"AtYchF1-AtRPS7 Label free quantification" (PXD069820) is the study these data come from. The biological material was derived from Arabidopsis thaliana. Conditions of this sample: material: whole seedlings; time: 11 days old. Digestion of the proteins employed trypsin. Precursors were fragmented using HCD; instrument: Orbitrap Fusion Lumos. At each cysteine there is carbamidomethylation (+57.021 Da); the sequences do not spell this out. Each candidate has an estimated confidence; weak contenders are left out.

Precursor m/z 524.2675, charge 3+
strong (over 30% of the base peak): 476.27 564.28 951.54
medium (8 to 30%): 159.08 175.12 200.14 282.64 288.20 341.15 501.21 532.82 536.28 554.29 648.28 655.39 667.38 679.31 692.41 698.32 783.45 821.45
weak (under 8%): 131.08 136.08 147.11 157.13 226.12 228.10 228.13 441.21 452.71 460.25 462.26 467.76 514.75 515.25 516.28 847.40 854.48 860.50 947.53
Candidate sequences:
- TTHTILPQDPYER	99%
Formula: C69H107N19O23; Calculated mass: 1569.7787 Da; Precursor mass error: +1.2 ppm; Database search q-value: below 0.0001; Order taken from the database: T1-T4, P7-Q8, P10-E12
Assigned peaks: 136.08 imm. Y, 175.12 y1, 282.64 y4++, 341.15 int PQD, 441.21 b4, 452.71 y7++, 536.28 b5-H2O, 554.29 b5, 564.28 y4, 667.38 b6, 679.31 y5